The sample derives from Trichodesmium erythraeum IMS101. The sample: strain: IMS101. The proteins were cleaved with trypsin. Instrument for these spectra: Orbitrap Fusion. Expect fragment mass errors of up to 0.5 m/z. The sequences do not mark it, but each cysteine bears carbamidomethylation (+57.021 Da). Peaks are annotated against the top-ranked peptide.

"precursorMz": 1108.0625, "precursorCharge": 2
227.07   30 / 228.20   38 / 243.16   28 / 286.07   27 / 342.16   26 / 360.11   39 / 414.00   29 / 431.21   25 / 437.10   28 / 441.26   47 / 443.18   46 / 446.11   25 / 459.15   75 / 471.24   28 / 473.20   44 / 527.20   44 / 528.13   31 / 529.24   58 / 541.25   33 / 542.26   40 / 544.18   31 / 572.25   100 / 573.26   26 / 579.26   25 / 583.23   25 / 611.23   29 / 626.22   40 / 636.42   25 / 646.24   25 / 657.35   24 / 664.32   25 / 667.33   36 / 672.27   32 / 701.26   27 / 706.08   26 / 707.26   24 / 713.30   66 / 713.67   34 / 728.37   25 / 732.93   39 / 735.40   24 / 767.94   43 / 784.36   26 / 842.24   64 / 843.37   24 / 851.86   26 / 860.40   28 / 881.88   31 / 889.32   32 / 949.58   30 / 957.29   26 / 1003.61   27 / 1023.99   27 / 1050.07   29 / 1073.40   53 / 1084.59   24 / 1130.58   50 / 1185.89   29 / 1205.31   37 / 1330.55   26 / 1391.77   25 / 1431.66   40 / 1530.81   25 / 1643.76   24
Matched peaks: 572.25 (b5 or y6) | 1073.40 (y10) | 1130.58 (y11) | 473.20 (b4) | 1431.66 (y14) | 667.33 (b6-H2O) | 243.16 (b2) | 471.24 (y5) | 1330.55 (y13) | 784.36 (b7) | 1530.81 (y15) | 657.35 (a6) | 1643.76 (b15)
ID: IEDDVLVTAEGCEVLTAGVPK
Probability: 99%
Mods: only the fixed ones
Chemical formula: C95H159N23O35S
Calculated monoisotopic mass: 2214.1090 Da
Intensity explained: 23%
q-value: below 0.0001
Protein match: Xaa-Pro aminopeptidase (Tery_4599, Q10VZ9)
Protein positions: 409-429
Observed mass: 2214.110 Da